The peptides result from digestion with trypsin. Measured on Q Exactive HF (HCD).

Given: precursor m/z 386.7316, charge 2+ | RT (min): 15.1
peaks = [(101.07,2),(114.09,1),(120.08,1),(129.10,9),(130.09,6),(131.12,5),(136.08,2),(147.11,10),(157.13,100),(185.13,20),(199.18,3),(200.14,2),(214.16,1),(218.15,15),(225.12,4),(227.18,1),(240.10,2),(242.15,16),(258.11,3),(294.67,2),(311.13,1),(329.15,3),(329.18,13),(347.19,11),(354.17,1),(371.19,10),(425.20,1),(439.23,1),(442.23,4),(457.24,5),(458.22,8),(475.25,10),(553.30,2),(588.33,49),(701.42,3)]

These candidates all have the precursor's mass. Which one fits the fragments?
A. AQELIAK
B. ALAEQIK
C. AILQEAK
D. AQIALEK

C
Looking at matched b and y ions, we get 5 for A, 5 for B, 8 for C and 2 for D.

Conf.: 99%
Ions assigned: 101.07 Q immonium | 129.10 y1-18 | 130.09 y1-17 | 147.11 y1 | 157.13 a2 | 185.13 b2 | 199.18 IL-28 internal | 200.14 y2-18 | 214.16 LQ-28 internal | 218.15 y2 | 227.18 IL internal | 240.10 QE-18 internal | 242.15 LQ internal | 258.11 QE internal | 294.67 y5^2 | 311.13 QEA-18 internal | 329.15 QEA internal | 329.18 y3-18 | 347.19 y3 | 371.19 LQE internal | 442.23 LQEA internal | 457.24 y4-18 | 458.22 y4-17 | 475.25 y4 | 588.33 y5 | 701.42 y6